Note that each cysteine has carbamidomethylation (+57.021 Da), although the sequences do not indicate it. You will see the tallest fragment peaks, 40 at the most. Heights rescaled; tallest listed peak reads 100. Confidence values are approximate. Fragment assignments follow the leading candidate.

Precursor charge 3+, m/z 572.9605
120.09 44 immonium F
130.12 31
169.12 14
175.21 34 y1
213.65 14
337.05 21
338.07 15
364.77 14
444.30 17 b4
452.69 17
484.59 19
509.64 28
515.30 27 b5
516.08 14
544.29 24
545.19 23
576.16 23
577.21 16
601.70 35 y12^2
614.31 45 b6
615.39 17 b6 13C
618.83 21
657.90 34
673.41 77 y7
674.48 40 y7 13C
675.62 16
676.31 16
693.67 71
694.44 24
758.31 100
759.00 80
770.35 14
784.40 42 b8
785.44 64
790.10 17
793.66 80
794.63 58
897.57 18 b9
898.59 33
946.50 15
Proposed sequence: RGDDAVIGLFPASEGGR
Est. probability: 99%
Mods: none
Share of listed intensity explained: 30%
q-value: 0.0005
Order not fixed by the main ion series: R1-D4, I7-G8, P11-G16

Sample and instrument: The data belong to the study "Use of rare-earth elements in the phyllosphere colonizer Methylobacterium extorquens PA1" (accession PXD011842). Sample from Methylorubrum extorquens PA1. Recorded for this sample: strain: PA1; material: bacterial cells. The digest was prepared with trypsin. The spectra come from Orbitrap Fusion, and fragmentation was by HCD. Low-resolution MS/MS; allow 0.5 m/z on fragment masses.